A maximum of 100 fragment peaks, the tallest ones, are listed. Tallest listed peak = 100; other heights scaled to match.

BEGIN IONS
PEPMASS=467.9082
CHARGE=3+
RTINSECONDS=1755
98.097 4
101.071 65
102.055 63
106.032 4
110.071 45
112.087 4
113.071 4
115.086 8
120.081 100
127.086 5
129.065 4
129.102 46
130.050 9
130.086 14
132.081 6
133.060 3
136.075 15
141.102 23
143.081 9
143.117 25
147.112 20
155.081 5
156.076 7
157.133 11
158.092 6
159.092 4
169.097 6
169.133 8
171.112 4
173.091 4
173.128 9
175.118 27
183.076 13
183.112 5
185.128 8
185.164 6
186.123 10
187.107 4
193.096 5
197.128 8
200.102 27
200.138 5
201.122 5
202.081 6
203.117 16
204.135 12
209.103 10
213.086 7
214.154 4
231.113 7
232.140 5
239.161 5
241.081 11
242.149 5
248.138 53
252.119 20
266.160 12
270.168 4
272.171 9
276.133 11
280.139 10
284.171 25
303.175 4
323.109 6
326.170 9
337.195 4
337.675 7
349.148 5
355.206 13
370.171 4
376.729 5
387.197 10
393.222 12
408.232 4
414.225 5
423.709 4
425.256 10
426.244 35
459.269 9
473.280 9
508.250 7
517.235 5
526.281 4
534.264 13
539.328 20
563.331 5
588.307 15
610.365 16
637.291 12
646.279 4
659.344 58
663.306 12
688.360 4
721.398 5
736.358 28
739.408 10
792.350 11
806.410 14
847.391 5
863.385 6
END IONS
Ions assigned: 120.081 -> F immonium | 102.055 -> E immonium | 129.102 -> y1-H2O+ | 110.071 -> H immonium | 426.244 -> y4+ | 284.171 -> y2+ | 147.112 -> y1+ | 539.328 -> y5+ | 610.365 -> y6+ | 130.086 -> y1-NH3+ | 355.206 -> y3+ | 534.264 -> b4+ | 266.160 -> y2-H2O+ | 663.306 -> b5+ | 393.222 -> LAAH internal | 792.350 -> b6+ | 186.123 -> b1+ | 280.139 -> AAH internal | 739.408 -> y7+ | 387.197 -> b3+ | 863.385 -> b7+ | 517.235 -> b4-NH3+ | 349.148 -> SNF internal | 721.398 -> y7-H2O+ | 270.168 -> y5++ | 337.195 -> y3-H2O+ | 370.171 -> b3-NH3+ | 408.232 -> y4-H2O+ | 646.279 -> b5-NH3+
Interpretation: [Carbamidomethyl]-KSNFEEALAAHK (prob. 80%); else K[Carbamidomethyl]SNFEEALAAHK (prob. 10%)
Measured neutral mass: 1400.703 Da

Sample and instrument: Peptides were generated by digestion with trypsin. Fragmentation was done with HCD.